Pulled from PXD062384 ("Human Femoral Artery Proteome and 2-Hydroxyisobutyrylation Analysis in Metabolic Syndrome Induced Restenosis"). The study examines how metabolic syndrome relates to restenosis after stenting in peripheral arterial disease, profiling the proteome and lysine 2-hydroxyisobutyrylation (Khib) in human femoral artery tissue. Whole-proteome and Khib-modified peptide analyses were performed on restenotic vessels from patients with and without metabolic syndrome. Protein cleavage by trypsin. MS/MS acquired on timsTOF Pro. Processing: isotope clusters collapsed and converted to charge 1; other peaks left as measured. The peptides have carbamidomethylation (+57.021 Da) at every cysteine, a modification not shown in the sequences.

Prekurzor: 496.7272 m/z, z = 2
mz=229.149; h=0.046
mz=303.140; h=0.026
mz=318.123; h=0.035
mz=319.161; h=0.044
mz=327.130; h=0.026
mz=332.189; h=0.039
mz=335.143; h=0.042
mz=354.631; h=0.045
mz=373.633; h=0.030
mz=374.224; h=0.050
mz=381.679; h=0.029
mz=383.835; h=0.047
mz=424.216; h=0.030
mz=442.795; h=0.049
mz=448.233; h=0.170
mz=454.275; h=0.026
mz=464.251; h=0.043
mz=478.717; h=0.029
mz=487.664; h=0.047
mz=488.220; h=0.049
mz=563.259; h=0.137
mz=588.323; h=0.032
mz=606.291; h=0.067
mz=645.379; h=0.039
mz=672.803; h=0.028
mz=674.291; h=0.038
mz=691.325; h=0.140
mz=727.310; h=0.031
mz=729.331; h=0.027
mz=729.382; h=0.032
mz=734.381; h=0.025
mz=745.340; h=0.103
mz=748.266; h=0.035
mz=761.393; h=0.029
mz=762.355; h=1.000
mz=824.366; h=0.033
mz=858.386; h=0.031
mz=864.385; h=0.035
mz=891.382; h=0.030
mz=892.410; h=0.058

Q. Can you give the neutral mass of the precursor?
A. The m/z less the proton mass (1.00728), all multiplied by 2, is 991.440 Da.

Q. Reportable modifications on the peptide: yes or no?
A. None.

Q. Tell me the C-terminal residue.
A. Arginine (R)

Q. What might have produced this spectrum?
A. TEAQDLCR (confidence 0.99)

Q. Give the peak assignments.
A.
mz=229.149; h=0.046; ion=?
mz=303.140; h=0.026; ion=?
mz=318.123; h=0.035; ion=y2-17
mz=319.161; h=0.044; ion=?
mz=327.130; h=0.026; ion=?
mz=332.189; h=0.039; ion=?
mz=335.143; h=0.042; ion=?
mz=354.631; h=0.045; ion=?
mz=373.633; h=0.030; ion=?
mz=374.224; h=0.050; ion=?
mz=381.679; h=0.029; ion=y6^2+
mz=383.835; h=0.047; ion=?
mz=424.216; h=0.030; ion=?
mz=442.795; h=0.049; ion=?
mz=448.233; h=0.170; ion=y3
mz=454.275; h=0.026; ion=?
mz=464.251; h=0.043; ion=?
mz=478.717; h=0.029; ion=?
mz=487.664; h=0.047; ion=?
mz=488.220; h=0.049; ion=p-17^2+
mz=563.259; h=0.137; ion=y4
mz=588.323; h=0.032; ion=?
mz=606.291; h=0.067; ion=?
mz=645.379; h=0.039; ion=?
mz=672.803; h=0.028; ion=?
mz=674.291; h=0.038; ion=y5-17
mz=691.325; h=0.140; ion=y5
mz=727.310; h=0.031; ion=?
mz=729.331; h=0.027; ion=?
mz=729.382; h=0.032; ion=?
mz=734.381; h=0.025; ion=?
mz=745.340; h=0.103; ion=y6-17
mz=748.266; h=0.035; ion=?
mz=761.393; h=0.029; ion=?
mz=762.355; h=1.000; ion=y6
mz=824.366; h=0.033; ion=?
mz=858.386; h=0.031; ion=?
mz=864.385; h=0.035; ion=?
mz=891.382; h=0.030; ion=y7
mz=892.410; h=0.058; ion=?